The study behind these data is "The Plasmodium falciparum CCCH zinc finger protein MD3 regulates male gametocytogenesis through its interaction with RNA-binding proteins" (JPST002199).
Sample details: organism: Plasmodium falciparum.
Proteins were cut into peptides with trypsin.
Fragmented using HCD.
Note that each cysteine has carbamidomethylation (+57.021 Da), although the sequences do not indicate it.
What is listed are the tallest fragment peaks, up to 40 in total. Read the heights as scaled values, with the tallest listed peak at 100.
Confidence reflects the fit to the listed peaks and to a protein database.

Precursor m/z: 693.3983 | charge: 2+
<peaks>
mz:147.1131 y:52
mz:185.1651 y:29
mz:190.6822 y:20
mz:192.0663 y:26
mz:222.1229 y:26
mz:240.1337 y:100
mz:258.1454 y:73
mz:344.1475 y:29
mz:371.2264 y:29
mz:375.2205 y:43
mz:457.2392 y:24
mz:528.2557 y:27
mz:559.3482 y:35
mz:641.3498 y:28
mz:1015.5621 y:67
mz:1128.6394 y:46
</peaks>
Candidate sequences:
  EKIDDIIAIVEK	90%
Molecular formula: C62H108N14O21 | Error: +0.5 ppm | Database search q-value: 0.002 | Precursor neutral mass: 1384.782 Da
Ion assignments: 147.1131 = y1 +K, 375.2205 = y3 +VE, 559.3482 = y5 +AI, 1015.5621 = y9, 1128.6394 = y10 +I, 258.1454 = b2 +EK, 371.2264 = b3 +I, 240.1337 = b2-H2O